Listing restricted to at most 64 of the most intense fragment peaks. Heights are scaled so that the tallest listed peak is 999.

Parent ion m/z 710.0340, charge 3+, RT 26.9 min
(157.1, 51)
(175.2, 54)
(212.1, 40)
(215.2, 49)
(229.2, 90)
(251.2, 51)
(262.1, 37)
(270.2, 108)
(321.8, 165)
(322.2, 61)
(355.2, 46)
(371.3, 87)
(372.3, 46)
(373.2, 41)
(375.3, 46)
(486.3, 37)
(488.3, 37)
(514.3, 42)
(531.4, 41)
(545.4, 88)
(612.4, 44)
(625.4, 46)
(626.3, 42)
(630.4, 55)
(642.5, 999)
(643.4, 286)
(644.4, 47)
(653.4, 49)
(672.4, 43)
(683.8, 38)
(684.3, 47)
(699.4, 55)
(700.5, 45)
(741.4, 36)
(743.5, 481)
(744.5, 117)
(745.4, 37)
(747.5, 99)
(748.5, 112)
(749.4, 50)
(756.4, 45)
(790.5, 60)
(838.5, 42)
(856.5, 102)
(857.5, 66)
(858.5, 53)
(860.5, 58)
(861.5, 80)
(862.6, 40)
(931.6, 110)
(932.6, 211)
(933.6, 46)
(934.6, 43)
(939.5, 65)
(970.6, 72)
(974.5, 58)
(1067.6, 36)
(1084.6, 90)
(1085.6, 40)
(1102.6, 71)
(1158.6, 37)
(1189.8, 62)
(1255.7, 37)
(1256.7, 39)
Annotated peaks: 175.2 [y1 +R] | 375.3 [y3 +AE] | 488.3 [y4 +L] | 545.4 [y5 +G] | 642.5 [y6 +P] | 321.8 [y6++] | 743.5 [y7 +T] | 856.5 [y8 +L] | 970.6 [y9 +N] | 1084.6 [y10 +N] | 1256.7 [y12 +TA] | 157.1 [b2 +GV] | 270.2 [b3 +I] | 371.3 [b4 +T] | 531.4 [b5 +C[Carbamidomethyl]] | 630.4 [b6 +V] | 1158.6 [b12] | 1067.6 [y10-NH3] | 612.4 [b6-H2O] | 643.4 [y6 isotope] | 857.5 [y8 isotope] | 1085.6 [y10 isotope]
Match: GVITC[Carbamidomethyl]VGGQTANNLTPGLAER
Est. probability: 0.99
Lower-ranked matches: -
PTMs: carbamidomethylation on C5; Precursor error: +2.8 ppm; Share of listed intensity explained: 55%; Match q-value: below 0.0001; From protein: Carbamoyl phosphate synthase arginine-specific large chain (Nmar_1085, A9A4K3); Location: 634-654; Species: Nitrosopumilus maritimus; Precursor neutral mass: 2127.080 Da

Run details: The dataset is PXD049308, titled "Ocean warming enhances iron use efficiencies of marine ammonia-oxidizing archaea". The sample was prepared from Nitrosopumilus maritimus SCM1. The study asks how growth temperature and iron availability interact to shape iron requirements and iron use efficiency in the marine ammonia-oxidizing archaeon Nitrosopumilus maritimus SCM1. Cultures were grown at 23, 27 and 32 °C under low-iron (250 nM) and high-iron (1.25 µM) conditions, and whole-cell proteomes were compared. Proteins were subjected to digestion with trypsin. Spectrometer: Orbitrap Fusion. Fragments were measured at unit resolution, so match them within 0.5 m/z.